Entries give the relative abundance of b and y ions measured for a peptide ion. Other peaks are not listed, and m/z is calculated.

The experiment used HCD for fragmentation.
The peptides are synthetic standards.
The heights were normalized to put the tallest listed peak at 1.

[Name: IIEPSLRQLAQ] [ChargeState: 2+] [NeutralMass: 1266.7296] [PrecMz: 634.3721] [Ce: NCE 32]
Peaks
147.076 0.11 <y1+>;
218.114 0.04 <y2+>;
227.175 0.43 <b2+>;
356.218 0.07 <b3+>;
456.767 0.12 <y8++>;
615.357 0.03 <y5+>;
728.441 0.03 <y6+>;
815.473 0.06 <y7+>;
912.526 1.00 <y8+>;
1041.569 0.55 <y9+>;
1121.668 0.06 <b10+>

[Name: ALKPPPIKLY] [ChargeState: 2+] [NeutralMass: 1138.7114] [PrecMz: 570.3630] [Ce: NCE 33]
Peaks
182.081 0.07 <y1+>;
185.128 0.05 <b2+>;
295.165 0.09 <y2+>;
313.223 0.03 <b3+>;
365.729 0.08 <y6++>;
410.276 0.07 <b4+>;
414.255 0.23 <y7++>;
423.260 0.08 <y3+>;
478.302 0.09 <y8++>;
479.826 0.03 <b9++>;
633.397 0.10 <y5+>;
717.466 0.09 <b7+>;
730.450 0.45 <y6+>;
827.503 1.00 <y7+>;
845.561 0.04 <b8+>;
955.598 0.04 <y8+>

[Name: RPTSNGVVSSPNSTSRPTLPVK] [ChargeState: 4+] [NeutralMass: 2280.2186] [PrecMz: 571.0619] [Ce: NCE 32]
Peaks
147.113 0.12 <y1+>;
246.181 0.02 <y2+>;
254.161 0.02 <b2+>;
278.646 0.02 <b5++>;
307.156 0.14 <b6++>;
343.234 0.22 <y3+>;
355.209 0.02 <b3+>;
356.690 0.06 <b7++>;
406.225 0.04 <b8++>;
432.914 0.10 <y12+++>;
442.241 0.02 <b4+>;
449.741 0.01 <b9++>;
461.925 0.02 <y13+++>;
543.319 0.03 <y10++>;
556.284 0.04 <b5+>;
600.341 0.08 <y11++>;
613.305 1.00 <b6+>;
648.867 0.76 <y12++>;
654.419 0.02 <y6+>;
692.383 0.28 <y13++>;
712.374 0.74 <b7+>;
735.899 0.79 <y14++>;
785.433 0.51 <y15++>;
811.442 0.07 <b8+>;
897.552 0.03 <y8+>;
998.599 0.04 <y9+>;
1085.631 0.04 <y10+>;
1199.674 0.04 <y11+>;
1296.727 0.04 <y12+>

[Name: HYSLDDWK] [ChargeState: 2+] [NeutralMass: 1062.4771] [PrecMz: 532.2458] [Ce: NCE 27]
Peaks
147.113 0.20 <y1+>;
301.130 0.58 <b2+>;
333.192 1.00 <y2+>;
388.162 0.04 <b3+>;
448.219 0.11 <y3+>;
501.246 0.02 <b4+>;
563.246 0.03 <y4+>;
616.273 0.11 <b5+>;
676.330 0.03 <y5+>;
731.299 0.67 <b6+>;
763.362 0.39 <y6+>;
917.379 0.08 <b7+>;
926.425 0.30 <y7+>